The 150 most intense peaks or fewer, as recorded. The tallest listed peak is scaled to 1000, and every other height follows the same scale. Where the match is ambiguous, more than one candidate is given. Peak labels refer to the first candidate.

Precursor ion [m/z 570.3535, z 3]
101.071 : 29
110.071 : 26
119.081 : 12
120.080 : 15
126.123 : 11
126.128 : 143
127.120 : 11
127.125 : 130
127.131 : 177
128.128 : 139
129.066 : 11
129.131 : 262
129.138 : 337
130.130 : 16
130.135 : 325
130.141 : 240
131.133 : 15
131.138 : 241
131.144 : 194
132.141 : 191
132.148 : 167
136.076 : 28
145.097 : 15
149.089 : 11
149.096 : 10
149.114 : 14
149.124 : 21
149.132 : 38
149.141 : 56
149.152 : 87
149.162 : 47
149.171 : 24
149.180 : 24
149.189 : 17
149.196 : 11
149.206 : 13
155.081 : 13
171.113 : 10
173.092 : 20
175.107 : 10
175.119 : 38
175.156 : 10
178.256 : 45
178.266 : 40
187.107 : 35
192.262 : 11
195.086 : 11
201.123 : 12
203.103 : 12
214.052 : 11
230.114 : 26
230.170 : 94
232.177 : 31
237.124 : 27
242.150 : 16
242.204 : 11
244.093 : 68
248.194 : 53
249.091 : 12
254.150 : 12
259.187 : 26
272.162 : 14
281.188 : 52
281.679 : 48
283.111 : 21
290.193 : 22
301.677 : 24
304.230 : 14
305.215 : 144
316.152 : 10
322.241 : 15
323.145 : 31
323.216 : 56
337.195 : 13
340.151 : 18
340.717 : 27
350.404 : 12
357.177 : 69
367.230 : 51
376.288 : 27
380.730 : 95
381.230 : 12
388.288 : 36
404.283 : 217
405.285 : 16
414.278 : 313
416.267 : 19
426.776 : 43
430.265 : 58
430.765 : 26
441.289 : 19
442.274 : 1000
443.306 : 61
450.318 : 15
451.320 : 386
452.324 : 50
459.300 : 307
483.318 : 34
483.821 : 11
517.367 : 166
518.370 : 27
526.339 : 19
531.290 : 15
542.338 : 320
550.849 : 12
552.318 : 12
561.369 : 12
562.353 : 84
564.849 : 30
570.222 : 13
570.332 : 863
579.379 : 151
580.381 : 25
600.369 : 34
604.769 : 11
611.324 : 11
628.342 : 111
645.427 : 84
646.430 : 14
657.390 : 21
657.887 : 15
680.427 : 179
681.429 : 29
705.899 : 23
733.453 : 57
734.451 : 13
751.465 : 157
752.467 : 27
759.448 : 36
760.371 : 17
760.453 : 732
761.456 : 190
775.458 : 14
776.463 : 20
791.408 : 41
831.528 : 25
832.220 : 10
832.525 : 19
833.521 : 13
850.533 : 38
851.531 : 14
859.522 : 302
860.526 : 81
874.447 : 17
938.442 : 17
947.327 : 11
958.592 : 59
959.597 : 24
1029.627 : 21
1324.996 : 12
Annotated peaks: y1 at 451.320; y2 at 579.379; y2^2 at 290.193; y3 at 680.427; y3^2 at 340.717; y4 at 751.465; y5 at 850.533; b1 at 404.283; b2 at 517.367; b3 at 645.427; b4 at 760.453; b5 at 859.522; b6 at 958.592; b7 at 1029.627; y2-H2O at 561.369; y2-NH3 at 562.353; y2-NH3^2 at 281.679; y4-H2O at 733.453; y4-H2O^2 at 367.230; a1 at 376.288; a5 at 831.528; int VAT-H2O at 254.150; int VAT at 272.162; int LQD at 357.177; imm. Q at 101.071; cleaved tag at 305.215; tag reporter at 126.123; tag reporter at 126.128; tag reporter at 127.120; tag reporter at 127.125; tag reporter at 127.131; tag reporter at 128.128; tag reporter at 129.131; tag reporter at 129.138; tag reporter at 130.130; tag reporter at 130.135; tag reporter at 130.141; tag reporter at 131.133; tag reporter at 131.138; tag reporter at 131.144; tag reporter at 132.141; tag reporter at 132.148; b1 M+1 at 405.285; y1 M+1 at 452.324; b2 M+1 at 518.370; y2 M+1 at 580.381; b3 M+1 at 646.430; y3 M+1 at 681.429; y4-H2O M+1 at 734.451; y4 M+1 at 752.467; b4 M+1 at 761.456; a5 M+1 at 832.525; y5 M+1 at 851.531; b5 M+1 at 860.526; b6 M+1 at 959.597
Rank 1: (+304.21)-VLQDVVATQK(+304.21), probability 99%
Calculated monoisotopic mass: 1708.0380 Da
Mass error: +0.4 ppm
Matched intensity: 55%
Backbone bonds with an ion: 9 of 9
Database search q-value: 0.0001
Measured neutral mass: 1708.039 Da
Residues the ladder does not order: none

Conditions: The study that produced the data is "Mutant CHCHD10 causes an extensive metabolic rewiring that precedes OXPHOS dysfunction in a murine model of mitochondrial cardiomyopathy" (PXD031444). Organism of origin: Mus musculus. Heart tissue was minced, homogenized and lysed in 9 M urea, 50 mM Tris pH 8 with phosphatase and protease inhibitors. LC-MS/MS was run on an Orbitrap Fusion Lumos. Experimental condition: material: heart. The digesting enzyme was trypsin. The instrument in this experiment was Orbitrap Fusion Lumos; ions were fragmented by HCD.